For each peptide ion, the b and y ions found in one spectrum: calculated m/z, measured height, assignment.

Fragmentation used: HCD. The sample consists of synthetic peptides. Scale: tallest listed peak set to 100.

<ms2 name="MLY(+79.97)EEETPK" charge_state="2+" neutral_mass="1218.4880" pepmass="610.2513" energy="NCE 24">
<productMz>147.113 244.166 245.132 345.213 474.256 488.161 544.731 603.298 617.204 732.341 746.247 875.289 975.371 1088.455</productMz>
<rel>5 22 32 11 4 15 42 9 5 16 3 4 100 28</rel>
<annotation>"y1" "y2" "b2" "y3" "y4" "b3" "y8^2+" "y5" "b4" "y6" "b5" "b6" "y7" "y8"</annotation>
</ms2>

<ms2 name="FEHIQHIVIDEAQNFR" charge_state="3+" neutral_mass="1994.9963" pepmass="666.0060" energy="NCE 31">
<productMz>175.119 277.118 322.187 382.688 396.693 414.177 436.230 453.235 496.743 502.769 527.261 546.278 559.311 564.289 616.825 635.326 655.320 671.349 681.346 735.378 764.369 791.920 792.379 860.450 879.396 905.463 924.971 992.480 1004.531 1091.548 1117.615 1204.632 1341.691 1469.750</productMz>
<rel>11 7 6 48 80 22 13 60 1 31 10 2 3 19 11 39 23 5 4 1 69 3 86 11 90 17 2 100 11 67 1 10 4 3</rel>
<annotation>"y1" "b2" "y2" "y6^2+" "b6^2+" "b3" "y3" "b7^2+" "y8^2+" "b8^2+" "b4" "y9^2+" "b9^2+" "y4" "b10^2+" "y5" "b5" "y11^2+" "b11^2+" "y12^2+" "y6" "y13^2+" "b6" "y14^2+" "y7" "b7" "y15^2+" "y8" "b8" "y9" "b9" "y10" "y11" "y12"</annotation>
</ms2>

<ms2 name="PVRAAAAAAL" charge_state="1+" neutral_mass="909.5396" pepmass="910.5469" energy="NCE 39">
<productMz>197.128 203.139 353.230 424.267 495.304 566.341 637.378 708.415 714.426 779.452 813.494</productMz>
<rel>62 6 100 21 26 29 24 29 21 24 12</rel>
<annotation>"b2" "y2" "b3" "b4" "b5" "b6" "b7" "b8" "y8" "b9" "y9"</annotation>
</ms2>

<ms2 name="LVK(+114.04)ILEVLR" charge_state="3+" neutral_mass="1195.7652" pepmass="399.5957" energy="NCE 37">
<productMz>175.119 213.160 228.152 288.203 387.271 455.298 516.314 568.382 629.398 742.482 984.620</productMz>
<rel>71 24 3 42 74 38 100 9 70 28 1</rel>
<annotation>"y1" "b2" "b3^2+" "y2" "y3" "b3" "y4" "b4" "y5" "y6" "y7"</annotation>
</ms2>

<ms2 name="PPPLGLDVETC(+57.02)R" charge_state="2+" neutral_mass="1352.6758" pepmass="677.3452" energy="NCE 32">
<productMz>175.119 195.113 405.250 436.197 565.240 580.292 628.819 664.308 690.382 779.335 892.419 949.441 1062.525 1159.578 1256.630</productMz>
<rel>2 6 1 4 3 19 100 12 1 7 3 21 10 34 5</rel>
<annotation>"y1" "b2" "b4" "y3" "y4" "y10^2+" "y11^2+" "y5" "b7" "y6" "y7" "y8" "y9" "y10" "y11"</annotation>
</ms2>

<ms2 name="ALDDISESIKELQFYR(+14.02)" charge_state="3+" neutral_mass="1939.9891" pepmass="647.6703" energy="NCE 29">
<productMz>185.128 189.135 300.155 352.198 415.182 499.266 599.335 627.325 663.856 707.372 740.409 763.914 821.428 869.452 878.941 935.483 997.547 1110.631 1197.663 1413.737</productMz>
<rel>18 3 6 2 8 6 6 7 6 30 4 14 22 11 100 5 8 2 4 1</rel>
<annotation>"b2" "y1" "b3" "y2" "b4" "y3" "y9^2+" "y4" "y10^2+" "y11^2+" "y5" "y12^2+" "y13^2+" "y6" "y14^2+" "y15^2+" "y7" "y8" "y9" "y11"</annotation>
</ms2>

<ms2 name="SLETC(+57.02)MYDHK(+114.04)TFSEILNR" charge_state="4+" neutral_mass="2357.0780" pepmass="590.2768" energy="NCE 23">
<productMz>201.123 258.169 289.162 330.166 402.246 515.330 643.298 644.373 676.980 679.862 719.995 731.405 737.376 818.908 878.473 922.385 964.443</productMz>
<rel>41 4 7 7 17 15 15 7 43 4 100 19 5 13 9 6 10</rel>
<annotation>"b2" "y4^2+" "y2" "b3" "y3" "y4" "y14^3+" "y5" "y15^3+" "y10^2+" "y16^3+" "y6" "y11^2+" "y12^2+" "y7" "b14^2+" "y14^2+"</annotation>
</ms2>

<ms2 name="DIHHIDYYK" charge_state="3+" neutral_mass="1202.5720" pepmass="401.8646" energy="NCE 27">
<productMz>147.113 229.118 252.122 308.664 310.176 351.179 366.177 419.708 447.709 473.239 488.238 503.236 529.241 544.780 588.266 616.320 701.350 731.347 838.409 894.410</productMz>
<rel>30 9 6 4 23 3 48 37 4 22 100 30 5 2 24 3 14 10 13 5</rel>
<annotation>"y1" "b2" "b4^2+" "b5^2+" "y2" "y5^2+" "b3" "y6^2+" "b7^2+" "y3" "y7^2+" "b4" "b8^2+" "y8^2+" "y4" "b5" "y5" "b6" "y6" "b7"</annotation>
</ms2>

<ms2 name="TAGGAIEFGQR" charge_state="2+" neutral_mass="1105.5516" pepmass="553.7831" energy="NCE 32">
<productMz>173.092 175.119 230.114 287.135 303.178 358.172 360.199 375.201 507.267 636.310 749.394 820.431 877.453 934.474 1005.511</productMz>
<rel>29 17 4 4 4 5 9 3 26 49 38 10 17 100 8</rel>
<annotation>"b2" "y1" "b3" "b4" "y2" "b5" "y3" "y6^2+" "y4" "y5" "y6" "y7" "y8" "y9" "y10"</annotation>
</ms2>

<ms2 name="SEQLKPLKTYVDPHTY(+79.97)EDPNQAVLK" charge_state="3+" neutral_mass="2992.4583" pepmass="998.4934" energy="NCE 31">
<productMz>147.113 217.082 260.197 345.140 359.265 430.302 458.225 586.320 683.372 701.882 747.835 769.457 796.361 869.462 884.484 924.551 1013.526 1035.464 1099.512 1113.012 1188.662 1204.580 1218.560 1256.556 1268.628 1287.731 1318.107 1357.604 1367.642 1402.758 1591.715</productMz>
<rel>9 7 16 33 5 7 14 2 2 3 13 39 100 2 3 3 2 2 2 18 2 17 5 5 2 3 2 10 3 48 4</rel>
<annotation>"y1" "b2" "y2" "b3" "y3" "y4" "b4" "b5" "b6" "b12^2+" "y12^2+" "y7" "y13^2+" "b15^2+" "y8" "b8" "y9" "y17^2+" "y18^2+" "b18^2+" "b10" "y20^2+" "b20^2+" "y10" "y21^2+" "b11" "b22^2+" "y11" "b23^2+" "b12" "y13"</annotation>
</ms2>

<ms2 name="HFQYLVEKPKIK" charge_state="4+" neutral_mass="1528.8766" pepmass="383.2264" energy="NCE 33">
<productMz>147.113 260.197 285.135 307.223 371.745 388.292 413.193 421.279 424.236 477.821 485.345 576.257 613.440 689.341 742.482 841.551</productMz>
<rel>49 30 90 7 10 9 72 38 4 7 100 62 40 5 36 5</rel>
<annotation>"y1" "y2" "b2" "y5^2+" "y6^2+" "y3" "b3" "y7^2+" "b10^3+" "y8^2+" "y4" "b4" "y5" "b5" "y6" "y7"</annotation>
</ms2>

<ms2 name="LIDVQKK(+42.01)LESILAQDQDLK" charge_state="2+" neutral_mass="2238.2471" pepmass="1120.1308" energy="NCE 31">
<productMz>147.113 227.175 260.197 342.202 375.224 441.271 503.282 569.329 618.309 746.368 817.405 835.970 867.530 930.489 980.614 1007.047 1043.573 1109.656 1130.605 1259.648 1309.773 1372.732 1422.857 1542.837 1670.932</productMz>
<rel>13 26 44 100 25 23 39 14 42 40 100 44 64 89 30 36 23 31 74 65 21 87 22 67 40</rel>
<annotation>"y1" "b2" "y2" "b3" "y3" "b4" "y4" "b5" "y5" "y6" "y7" "y14^2+" "b7" "y8" "b8" "y17^2+" "y9" "b9" "y10" "y11" "b11" "y12" "b12" "y13" "y14"</annotation>
</ms2>

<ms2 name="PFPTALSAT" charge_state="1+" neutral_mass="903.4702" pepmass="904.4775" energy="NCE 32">
<productMz>245.128 342.181 443.229 514.266 627.350 660.356 714.382 785.419 807.425</productMz>
<rel>91 9 32 81 43 100 19 15 12</rel>
<annotation>"b2" "b3" "b4" "b5" "b6" "y7" "b7" "b8" "y8"</annotation>
</ms2>